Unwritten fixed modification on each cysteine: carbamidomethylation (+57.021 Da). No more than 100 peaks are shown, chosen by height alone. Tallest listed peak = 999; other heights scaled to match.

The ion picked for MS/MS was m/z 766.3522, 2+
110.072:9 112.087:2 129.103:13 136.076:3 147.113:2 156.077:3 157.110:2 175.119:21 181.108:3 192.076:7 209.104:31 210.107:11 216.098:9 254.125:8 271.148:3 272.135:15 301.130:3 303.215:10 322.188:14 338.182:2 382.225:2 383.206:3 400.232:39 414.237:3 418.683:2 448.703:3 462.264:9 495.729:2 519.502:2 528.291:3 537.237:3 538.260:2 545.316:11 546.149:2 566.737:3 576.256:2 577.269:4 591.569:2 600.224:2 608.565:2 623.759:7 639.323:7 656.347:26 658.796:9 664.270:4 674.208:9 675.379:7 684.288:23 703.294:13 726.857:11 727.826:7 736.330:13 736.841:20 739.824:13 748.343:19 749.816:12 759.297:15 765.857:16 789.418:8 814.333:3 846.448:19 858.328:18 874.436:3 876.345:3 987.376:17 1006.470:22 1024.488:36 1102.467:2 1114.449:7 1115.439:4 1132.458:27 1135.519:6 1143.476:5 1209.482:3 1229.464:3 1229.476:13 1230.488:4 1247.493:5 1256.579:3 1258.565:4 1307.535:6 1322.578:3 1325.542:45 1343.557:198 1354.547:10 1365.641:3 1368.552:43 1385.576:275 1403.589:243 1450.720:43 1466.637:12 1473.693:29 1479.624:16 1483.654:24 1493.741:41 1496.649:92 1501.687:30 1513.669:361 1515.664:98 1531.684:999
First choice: unidentified
Precursor neutral mass: 1530.690 Da

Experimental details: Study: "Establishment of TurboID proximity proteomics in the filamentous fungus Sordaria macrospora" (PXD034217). Biological source: Sordaria macrospora. Experimental condition: material: mycelium; medium: Sordaria Westergaard's medium with 50 nM biotin and 40 mg/L arginine; time: 4 days growth; treatment: biotin boost 10 µM, 30 min; extract: biotin affinity purification (Strep-Tactin). The peptides result from digestion with trypsin. Tandem mass spectra were obtained on Q Exactive HF. Note that fragments of known charge are reported as if singly charged.